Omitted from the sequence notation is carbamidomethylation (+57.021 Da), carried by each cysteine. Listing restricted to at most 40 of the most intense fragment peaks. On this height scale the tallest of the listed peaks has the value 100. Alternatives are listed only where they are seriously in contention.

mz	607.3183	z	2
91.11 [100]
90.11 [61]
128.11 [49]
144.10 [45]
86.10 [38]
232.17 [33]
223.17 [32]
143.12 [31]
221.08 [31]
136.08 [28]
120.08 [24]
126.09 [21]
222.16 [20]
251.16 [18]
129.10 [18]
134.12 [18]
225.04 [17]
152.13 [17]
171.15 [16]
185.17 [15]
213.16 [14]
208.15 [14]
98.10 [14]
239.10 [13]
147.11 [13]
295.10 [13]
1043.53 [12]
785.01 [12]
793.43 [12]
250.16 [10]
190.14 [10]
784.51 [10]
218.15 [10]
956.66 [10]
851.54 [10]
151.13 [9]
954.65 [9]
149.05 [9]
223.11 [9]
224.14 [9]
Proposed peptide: GISYMFLTGPK
Conf.: 0.90
Calculated mass: 1212.6213 Da | Precursor error: +0.6 ppm | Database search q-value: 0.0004 | Neutral mass: 1212.622 Da | Residues whose order the peaks leave open: G1-I2, S3-Y4, M5-P10
Identified fragments:
91.11 [100] ?
90.11 [61] ?
128.11 [49] ?
144.10 [45] ?
86.10 [38] Imm-L/I
232.17 [33] ?
223.17 [32] ?
143.12 [31] a2
221.08 [31] ?
136.08 [28] Imm-Y
120.08 [24] Imm-F
126.09 [21] ?
222.16 [20] ?
251.16 [18] ?
129.10 [18] y1-18
134.12 [18] ?
225.04 [17] ?
152.13 [17] ?
171.15 [16] ?
185.17 [15] ?
213.16 [14] ?
208.15 [14] ?
98.10 [14] ?
239.10 [13] ?
147.11 [13] y1
295.10 [13] ?
1043.53 [12] y9
785.01 [12] ?
793.43 [12] y7
250.16 [10] ?
190.14 [10] ?
784.51 [10] ?
218.15 [10] ?
956.66 [10] ?
851.54 [10] ?
151.13 [9] ?
954.65 [9] ?
149.05 [9] ?
223.11 [9] ?
224.14 [9] ?

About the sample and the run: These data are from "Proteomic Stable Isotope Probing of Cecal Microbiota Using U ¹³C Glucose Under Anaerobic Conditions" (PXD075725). Sample conditions: organism: mouse cecal microbiota; treatment: 100% U-13C glucose labelling; medium: deoxygenated M9 medium with 0.3 g/L sodium thioglycolate; setting: anaerobic incubation. The protease here was trypsin. For these measurements the instrument was Orbitrap Fusion Lumos and fragmentation was done by HCD.